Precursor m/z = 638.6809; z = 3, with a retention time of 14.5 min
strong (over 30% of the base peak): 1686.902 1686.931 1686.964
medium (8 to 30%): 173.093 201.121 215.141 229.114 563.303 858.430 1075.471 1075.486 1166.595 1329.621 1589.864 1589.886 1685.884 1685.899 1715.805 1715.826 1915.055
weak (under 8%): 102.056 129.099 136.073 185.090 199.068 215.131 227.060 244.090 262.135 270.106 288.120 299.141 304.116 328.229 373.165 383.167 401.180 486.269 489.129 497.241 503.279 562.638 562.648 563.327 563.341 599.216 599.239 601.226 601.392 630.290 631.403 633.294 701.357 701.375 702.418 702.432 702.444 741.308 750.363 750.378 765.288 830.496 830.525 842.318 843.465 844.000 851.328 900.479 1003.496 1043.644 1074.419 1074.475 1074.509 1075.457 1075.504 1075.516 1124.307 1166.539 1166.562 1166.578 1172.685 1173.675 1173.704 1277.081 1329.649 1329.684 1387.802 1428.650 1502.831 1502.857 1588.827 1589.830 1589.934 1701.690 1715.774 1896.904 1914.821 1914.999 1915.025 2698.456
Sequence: VEPSDTIENVKAKIQDK (strong, 90%)
Molecular formula: C82H140N22O30
Monoisotopic mass: 1913.0106 Da
Precursor error: +5.4 ppm
Share of listed intensity explained: 17%
Bonds covered: 8 of 16
Observed mass: 1913.021 Da
Peak assignments: 262.14 = y2 +DK; 503.28 = y4 +IQ; 702.42 = y6 +AK; 830.50 = y7 +K; 1043.64 = y9 +NV; 1172.69 = y10 +E; 1588.83 = y14; 1685.90 = y15 +P; 843.47 = y15++; 562.64 = y15+++; 229.11 = b2 +VE; 129.10 = y1-H2O; 373.17 = y3-NH3; 486.27 = y4-NH3; 633.29 = b12-H2O++; 201.12 = a2; 102.06 = E immonium; 1173.70 = y10 M+1

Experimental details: organism=Homo sapiens. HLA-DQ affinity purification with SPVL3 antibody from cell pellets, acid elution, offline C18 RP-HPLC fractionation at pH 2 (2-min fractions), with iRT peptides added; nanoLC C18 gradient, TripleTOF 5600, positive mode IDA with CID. Sample details: run type: fraction series; strain: IHW09060; material: HLA-homozygous B lymphoblastoid cells; medium: RPMI with 15% fetal bovine serum and sodium pyruvate; extract: HLA-DQ-bound peptides (SPVL3 antibody affinity eluate); fraction: RP-HPLC fraction 19. The spectra come from peptides that were not subjected to protease digestion. Instrument of acquisition: TripleTOF 5600.